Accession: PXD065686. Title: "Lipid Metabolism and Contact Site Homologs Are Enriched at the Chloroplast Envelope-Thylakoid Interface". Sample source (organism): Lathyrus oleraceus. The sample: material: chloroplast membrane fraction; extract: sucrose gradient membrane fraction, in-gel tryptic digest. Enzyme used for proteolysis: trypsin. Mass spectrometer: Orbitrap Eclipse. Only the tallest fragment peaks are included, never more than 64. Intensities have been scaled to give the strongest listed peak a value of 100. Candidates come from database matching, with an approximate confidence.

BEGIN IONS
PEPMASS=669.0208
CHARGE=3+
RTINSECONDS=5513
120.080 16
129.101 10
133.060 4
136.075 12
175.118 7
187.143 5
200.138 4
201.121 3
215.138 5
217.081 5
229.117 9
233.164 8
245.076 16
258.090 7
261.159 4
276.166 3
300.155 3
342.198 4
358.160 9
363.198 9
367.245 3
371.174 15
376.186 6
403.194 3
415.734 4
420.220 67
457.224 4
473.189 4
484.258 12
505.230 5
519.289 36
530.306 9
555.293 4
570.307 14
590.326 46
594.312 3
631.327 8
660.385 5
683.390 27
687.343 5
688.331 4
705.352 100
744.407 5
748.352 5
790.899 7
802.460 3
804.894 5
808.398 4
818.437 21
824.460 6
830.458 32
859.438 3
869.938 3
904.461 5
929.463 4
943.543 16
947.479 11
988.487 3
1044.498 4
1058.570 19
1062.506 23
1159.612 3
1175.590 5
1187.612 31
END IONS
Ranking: {"KAPC[+57.0215]IIFIDEIDAVGSTR": 0.99}
Modified residues: carbamidomethylation on C4 | Molecular formula: C88H145N23O28S | Theoretical neutral mass: 2004.0350 Da | Precursor mass error: +2.8 ppm | Bonds covered: 15 of 17 | Observed mass: 2004.041 Da | Order not fixed by the main ion series: K1-A2, P3-C4
Ions assigned: y7 = 705.352, y4 = 420.220, y6 = 590.326, y5 = 519.289, b7 = 830.458, b10 = 1187.612, b6 = 683.390, y10 = 1062.506, y8 = 818.437, b9 = 1058.570, internal DE = 245.076, F immonium = 120.080, b8 = 943.543, internal PC[+57.0215]I = 371.174, b5 = 570.307, internal PC[+57.0215]II = 484.258, y9 = 947.479, b4(2+) = 229.117, y3 = 363.198, internal IDE = 358.160, internal PC[+57.0215]IIF = 631.327, internal IF-CO = 233.164, y1 = 175.118, internal PC[+57.0215] = 258.090, internal FID = 376.186, y11 = 1175.590, y7-H2O = 687.343, internal PC[+57.0215]IIFI = 744.407, internal FIDE = 505.230, internal DE-CO = 217.081, internal IF = 261.159, y9-H2O = 929.463, y7-NH3 = 688.331, b4 = 457.224, b7(2+) = 415.734, b6(2+) = 342.198, y10-H2O = 1044.498, internal DEID = 473.189, b2 = 200.138, a7 = 802.460, y4-NH3 = 403.194, y2 = 276.166, internal IDA = 300.155, a10 = 1159.612, b10(2+) = 594.312